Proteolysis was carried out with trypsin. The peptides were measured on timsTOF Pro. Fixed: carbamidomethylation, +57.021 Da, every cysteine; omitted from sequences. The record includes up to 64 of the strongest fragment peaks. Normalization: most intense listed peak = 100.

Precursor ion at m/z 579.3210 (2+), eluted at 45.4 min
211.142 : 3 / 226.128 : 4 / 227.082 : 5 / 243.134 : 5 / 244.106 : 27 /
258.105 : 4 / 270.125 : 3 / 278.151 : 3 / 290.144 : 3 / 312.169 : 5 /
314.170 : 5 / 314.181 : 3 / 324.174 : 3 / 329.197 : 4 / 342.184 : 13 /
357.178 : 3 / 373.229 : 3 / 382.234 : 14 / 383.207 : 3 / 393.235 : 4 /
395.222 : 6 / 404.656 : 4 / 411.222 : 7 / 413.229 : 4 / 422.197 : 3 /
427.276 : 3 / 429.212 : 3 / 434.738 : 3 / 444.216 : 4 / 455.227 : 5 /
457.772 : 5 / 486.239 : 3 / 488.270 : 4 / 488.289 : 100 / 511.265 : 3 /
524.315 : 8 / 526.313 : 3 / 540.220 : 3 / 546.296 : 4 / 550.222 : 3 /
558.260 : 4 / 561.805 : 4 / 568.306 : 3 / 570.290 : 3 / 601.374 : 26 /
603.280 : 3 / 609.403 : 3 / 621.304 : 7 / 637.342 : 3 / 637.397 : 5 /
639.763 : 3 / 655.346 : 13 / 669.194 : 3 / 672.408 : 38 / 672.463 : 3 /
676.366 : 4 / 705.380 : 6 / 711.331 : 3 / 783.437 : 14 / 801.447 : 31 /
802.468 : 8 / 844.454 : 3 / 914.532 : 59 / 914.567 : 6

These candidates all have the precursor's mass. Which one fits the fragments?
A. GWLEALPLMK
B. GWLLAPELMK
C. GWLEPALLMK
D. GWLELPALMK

Answer A: GWLEALPLMK. Matched b and y ions stand at 9 for A, 5 for B, 7 for C and 7 for D.

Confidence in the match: 99%
Peak labels: 278.151: y(2); 488.289: y(4); 601.374: y(5); 672.408: y(6); 801.447: y(7); 914.532: y(8); 457.772: y(8)++; 244.106: b(2); 486.239: b(4); 783.437: y(7)-H2O; 329.197: a(3); 211.142: int. LP; 243.134: int. LE; 314.170: int. LEA; 342.184: int. PLM; 411.222: int. EALP; 429.212: int. WLE